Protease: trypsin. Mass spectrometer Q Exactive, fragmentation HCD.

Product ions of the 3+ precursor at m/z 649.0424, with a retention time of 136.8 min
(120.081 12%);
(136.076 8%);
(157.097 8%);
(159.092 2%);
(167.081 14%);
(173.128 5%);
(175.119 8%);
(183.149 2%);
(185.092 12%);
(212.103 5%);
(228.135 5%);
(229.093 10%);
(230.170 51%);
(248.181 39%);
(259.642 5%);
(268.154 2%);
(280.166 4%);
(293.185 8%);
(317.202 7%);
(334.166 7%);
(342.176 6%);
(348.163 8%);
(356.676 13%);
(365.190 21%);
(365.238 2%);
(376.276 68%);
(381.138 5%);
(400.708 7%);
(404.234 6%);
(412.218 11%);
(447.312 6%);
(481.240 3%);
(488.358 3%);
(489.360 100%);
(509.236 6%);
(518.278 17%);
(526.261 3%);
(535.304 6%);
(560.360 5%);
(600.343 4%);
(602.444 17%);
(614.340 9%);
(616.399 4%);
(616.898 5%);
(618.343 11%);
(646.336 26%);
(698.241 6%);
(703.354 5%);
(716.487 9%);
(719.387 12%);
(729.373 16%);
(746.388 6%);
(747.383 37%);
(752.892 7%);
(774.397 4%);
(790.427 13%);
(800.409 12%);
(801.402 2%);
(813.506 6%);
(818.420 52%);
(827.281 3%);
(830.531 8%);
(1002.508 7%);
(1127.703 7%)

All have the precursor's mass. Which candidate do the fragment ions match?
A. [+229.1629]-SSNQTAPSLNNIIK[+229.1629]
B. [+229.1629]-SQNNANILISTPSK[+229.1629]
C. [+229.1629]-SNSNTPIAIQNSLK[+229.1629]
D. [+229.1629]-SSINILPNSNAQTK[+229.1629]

A

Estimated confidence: high, 99%
Fragment assignments:
- int. PS-CO, 157.097
- int. PS-H2O, 167.081
- int. PS, 185.092
- int. LN, 228.135
- int. NN, 229.093
- cleaved tag, 230.170
- b(1), 317.202
- int. LNN, 342.176
- y(1), 376.276
- b(2), 404.234
- int. PSLN, 412.218
- y(2), 489.360
- b(3), 518.278
- int. PSLNN, 526.261
- y(3), 602.444
- a(4), 618.343
- b(4), 646.336
- y(4), 716.487
- a(5), 719.387
- b(5)-H2O, 729.373
- b(5), 747.383
- a(6), 790.427
- b(6)-H2O, 800.409
- b(6)-NH3, 801.402
- y(5)-NH3, 813.506
- b(6), 818.420
- y(5), 830.531
- b(8), 1002.508
- y(8), 1127.703